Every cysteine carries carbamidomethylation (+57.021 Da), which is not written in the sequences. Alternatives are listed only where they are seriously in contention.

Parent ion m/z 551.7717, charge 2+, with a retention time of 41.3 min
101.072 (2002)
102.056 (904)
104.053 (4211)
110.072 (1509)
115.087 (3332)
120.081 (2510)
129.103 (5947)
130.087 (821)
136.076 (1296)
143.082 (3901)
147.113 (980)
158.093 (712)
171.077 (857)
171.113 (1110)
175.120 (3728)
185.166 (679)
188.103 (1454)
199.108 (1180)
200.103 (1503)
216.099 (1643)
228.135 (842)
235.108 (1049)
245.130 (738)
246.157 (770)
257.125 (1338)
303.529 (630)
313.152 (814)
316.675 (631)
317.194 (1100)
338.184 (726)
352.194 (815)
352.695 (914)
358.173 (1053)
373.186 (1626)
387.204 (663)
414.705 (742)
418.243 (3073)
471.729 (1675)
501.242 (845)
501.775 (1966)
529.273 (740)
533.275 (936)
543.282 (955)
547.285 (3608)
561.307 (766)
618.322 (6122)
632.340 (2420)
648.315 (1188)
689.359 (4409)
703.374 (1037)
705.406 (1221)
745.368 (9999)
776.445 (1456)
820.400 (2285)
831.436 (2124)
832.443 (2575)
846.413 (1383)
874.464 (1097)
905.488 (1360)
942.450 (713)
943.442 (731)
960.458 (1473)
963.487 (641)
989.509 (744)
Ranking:
  AANTPFYYR (99%)
Chemical formula: C52H71N13O14
Calculated mass: 1101.5243 Da
Backbone bonds with an ion: 7 of 8
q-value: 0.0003
Protein match: Probable DNA-directed RNA polymerase subunit delta (rpoE, A0ABT6TPU6)
Position in protein: 29-37
Measured neutral mass: 1101.529 Da
Peak assignments: 115.087: a2 | 120.081: F immonium | 136.076: Y immonium | 143.082: b2 | 158.093: y1-NH3 | 175.120: y1 | 257.125: b3 | 313.152: NTP internal | 338.184: y2 | 358.173: b4 | 373.186: y5^2+ | 414.705: y6-H2O^2+ | 471.729: y7-H2O^2+ | 501.242: y3 | 648.315: y4 | 745.368: y5 | 846.413: y6 | 942.450: y7-H2O | 943.442: y7-NH3 | 960.458: y7

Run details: The material is from Cohnella sp. Recorded for this sample: strain: 56 VKM B-36720; genome: JAZDQE000000000; material: culture supernatant (secretome); extract: in-gel tryptic digest. The peptides result from digestion with trypsin. Which instrument and fragmentation? Q Exactive HF and HCD.